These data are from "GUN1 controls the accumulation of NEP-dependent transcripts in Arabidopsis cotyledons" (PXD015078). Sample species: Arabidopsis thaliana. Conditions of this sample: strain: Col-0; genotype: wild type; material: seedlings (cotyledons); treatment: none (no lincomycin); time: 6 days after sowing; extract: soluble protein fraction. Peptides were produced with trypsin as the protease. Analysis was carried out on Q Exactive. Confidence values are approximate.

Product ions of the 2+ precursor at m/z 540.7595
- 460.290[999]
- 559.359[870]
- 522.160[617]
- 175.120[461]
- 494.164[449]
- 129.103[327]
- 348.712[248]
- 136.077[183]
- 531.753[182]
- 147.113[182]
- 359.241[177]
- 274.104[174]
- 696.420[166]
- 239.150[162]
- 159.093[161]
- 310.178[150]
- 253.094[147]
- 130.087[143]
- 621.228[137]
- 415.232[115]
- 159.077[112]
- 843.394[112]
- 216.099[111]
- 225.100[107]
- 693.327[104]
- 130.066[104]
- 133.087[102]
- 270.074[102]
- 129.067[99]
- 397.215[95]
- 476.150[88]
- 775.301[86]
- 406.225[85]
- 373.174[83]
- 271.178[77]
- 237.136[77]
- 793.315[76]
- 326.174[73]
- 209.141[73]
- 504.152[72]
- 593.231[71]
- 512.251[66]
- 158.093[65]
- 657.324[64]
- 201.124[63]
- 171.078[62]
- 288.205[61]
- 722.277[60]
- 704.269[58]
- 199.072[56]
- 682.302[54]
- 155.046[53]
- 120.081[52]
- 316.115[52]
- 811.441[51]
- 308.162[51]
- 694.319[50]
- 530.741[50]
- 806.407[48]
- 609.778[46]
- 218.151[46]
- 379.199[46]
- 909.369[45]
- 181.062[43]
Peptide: GN[-17.0265]DDHVTAIR (75%)
Matched peaks:
mz,ion
175.120,y1
288.205,y2
359.241,y3
460.290,y4
559.359,y5
696.420,y6
348.712,y6++
811.441,y7
406.225,y7++
512.251,y9++
155.046,b2
270.074,b3
522.160,b5
621.228,b6
722.277,b7
793.315,b8
158.093,y1-NH3
271.178,y2-NH3
397.215,y7-H2O++
504.152,b5-H2O
704.269,b7-H2O
775.301,b8-H2O
494.164,a5
593.231,a6
531.753,parent-H2O++
201.124,internal VT
209.141,internal HV-CO
225.100,internal DH-CO
237.136,internal HV
253.094,internal DH